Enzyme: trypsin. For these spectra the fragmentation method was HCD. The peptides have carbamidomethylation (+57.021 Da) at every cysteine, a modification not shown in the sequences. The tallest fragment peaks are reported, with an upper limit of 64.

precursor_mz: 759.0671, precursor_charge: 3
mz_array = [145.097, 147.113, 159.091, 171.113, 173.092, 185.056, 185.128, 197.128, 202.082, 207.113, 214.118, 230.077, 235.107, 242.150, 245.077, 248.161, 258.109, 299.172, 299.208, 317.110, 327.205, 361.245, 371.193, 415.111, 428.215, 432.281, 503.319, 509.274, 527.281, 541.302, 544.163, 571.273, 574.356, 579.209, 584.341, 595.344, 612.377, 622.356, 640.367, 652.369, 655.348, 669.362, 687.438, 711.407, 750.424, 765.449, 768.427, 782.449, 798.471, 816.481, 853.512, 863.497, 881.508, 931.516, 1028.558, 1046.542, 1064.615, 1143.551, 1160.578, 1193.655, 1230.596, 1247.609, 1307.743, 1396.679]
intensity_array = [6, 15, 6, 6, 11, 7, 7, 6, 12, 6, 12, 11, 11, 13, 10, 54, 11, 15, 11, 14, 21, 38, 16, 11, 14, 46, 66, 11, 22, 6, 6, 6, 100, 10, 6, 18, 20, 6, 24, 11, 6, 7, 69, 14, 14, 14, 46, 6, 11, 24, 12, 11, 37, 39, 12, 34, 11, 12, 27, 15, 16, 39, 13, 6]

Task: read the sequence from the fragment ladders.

The neutral mass of the precursor (m/z 759.0671, 3+) is 2274.179 Da.

y ladder (C-terminus first), start = water + proton (19.018):
y1 147.113: +128.095 = K
y2 248.161: +101.048 = T
y3 361.245: +113.084 = L/I
y4 432.281: +71.036 = A
y5 503.319: +71.038 = A
y6 574.356: +71.037 = A
y7 687.438: +113.082 = L/I
y8 816.481: +129.043 = E
y9 931.516: +115.035 = D
y10 1046.542: +115.026 = D
y11 1160.578: +114.036 = N
y12 1247.609: +87.031 = S
End of the y ladder to MH+: 1027.58 = a gap that this step does not resolve

The b-ion series, read from the N-terminus, with a start of 1.007 (one proton):
b? 327.205: +326.198 = a gap that this step does not resolve
b? 527.281: +200.076 = a gap that fits A + E (order open)
b? 640.367: +113.086 = L/I
b? 711.407: +71.040 = A
b? 768.427: +57.020 = G
b? 881.508: +113.081 = L/I

Between the cleavages of b 881.508 and y 1247.609, by the precursor mass: 147.08 = F

Together the steps give (326.198 Da)(200.076 Da)LAGLFSNDDELAAALTK, with each open stretch written as its mass. Each L may be isoleucine.

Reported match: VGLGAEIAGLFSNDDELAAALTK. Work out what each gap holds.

326.198 Da is VGLG, whose residues add up to 326.195.
200.076 Da is AE, whose residues add up to 200.080.
Its calculated mass is 2274.174 Da, and the precursor gives 2274.179.

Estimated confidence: 0.98
Fragment annotation:
ion	m/z
y6	574.36
y7	687.44
y5	503.32
y2	248.16
b9	768.43
y4	432.28
y9	931.52
y12	1247.61
y3	361.25
b10	881.51
y10	1046.54
y11	1160.58
y8	816.48
b7	640.37
b6	527.28
b4	327.21
internal LGAE	371.19
y12-NH3	1230.60
y1	147.11
internal GLGA	299.17
internal SND	317.11
b8	711.41
internal LGA	242.15
y11-NH3	1143.55
a10	853.51
internal AAA	214.12
internal SN	202.08
b6-H2O	509.27
a4	299.21
y8-H2O	798.47
internal ND	230.08
internal GAE	258.11
internal FS	235.11
b10-H2O	863.50
internal DE	245.08
internal IA	185.13
b7-H2O	622.36
internal GL	171.11
internal FS-CO	207.11